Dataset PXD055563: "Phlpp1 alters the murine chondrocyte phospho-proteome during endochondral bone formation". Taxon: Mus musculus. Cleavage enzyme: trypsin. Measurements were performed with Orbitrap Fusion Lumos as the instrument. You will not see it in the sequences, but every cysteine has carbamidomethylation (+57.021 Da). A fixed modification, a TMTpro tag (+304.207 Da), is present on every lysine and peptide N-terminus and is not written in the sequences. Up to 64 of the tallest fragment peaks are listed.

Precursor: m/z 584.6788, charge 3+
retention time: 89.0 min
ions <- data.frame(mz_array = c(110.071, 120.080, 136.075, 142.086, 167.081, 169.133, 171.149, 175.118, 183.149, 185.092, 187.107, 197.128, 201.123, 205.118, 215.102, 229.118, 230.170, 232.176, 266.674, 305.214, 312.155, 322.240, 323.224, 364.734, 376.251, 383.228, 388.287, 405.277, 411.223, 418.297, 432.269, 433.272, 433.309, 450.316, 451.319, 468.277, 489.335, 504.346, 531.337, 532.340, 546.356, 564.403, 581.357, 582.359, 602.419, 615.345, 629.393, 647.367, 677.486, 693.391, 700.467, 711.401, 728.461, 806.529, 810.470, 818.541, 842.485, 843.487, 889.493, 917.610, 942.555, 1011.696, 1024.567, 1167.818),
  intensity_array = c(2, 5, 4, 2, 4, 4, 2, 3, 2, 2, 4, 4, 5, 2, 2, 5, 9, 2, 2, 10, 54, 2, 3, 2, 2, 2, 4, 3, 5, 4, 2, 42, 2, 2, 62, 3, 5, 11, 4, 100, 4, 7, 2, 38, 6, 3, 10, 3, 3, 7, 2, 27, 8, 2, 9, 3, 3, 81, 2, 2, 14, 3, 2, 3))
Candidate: QVPVDVVEMK (confident, 99%)
PTMs: only the fixed ones; Elemental formula: C66[13C]14H136N14[15N]4O22S; Precursor error: -0.2 ppm; Matched intensity: 81%; Bonds covered: 9 of 9; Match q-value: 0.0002; From protein: Eukaryotic translation initiation factor 3 subunit B (Eif3b, Q8JZQ9); Residues: 542-551; Species: Mus musculus; Measured neutral mass: 1751.015 Da; Order taken from the database: none
Ions assigned:
- 169.133: internal VP-CO
- 187.107: internal VD-CO
- 197.128: internal VP
- 201.123: internal VE-CO
- 215.102: internal VD
- 229.118: internal VE
- 305.214: intact tag
- 312.155: internal PVD
- 405.277: a1
- 411.223: internal VPVD
- 433.272: b1
- 433.309: y1-H2O
- 451.319: y1
- 504.346: a2
- 532.340: b2
- 582.359: y2
- 629.393: b3
- 693.391: y3-H2O
- 700.467: a4
- 711.401: y3
- 728.461: b4
- 810.470: y4
- 843.487: b5
- 942.555: b6
- 1024.567: y6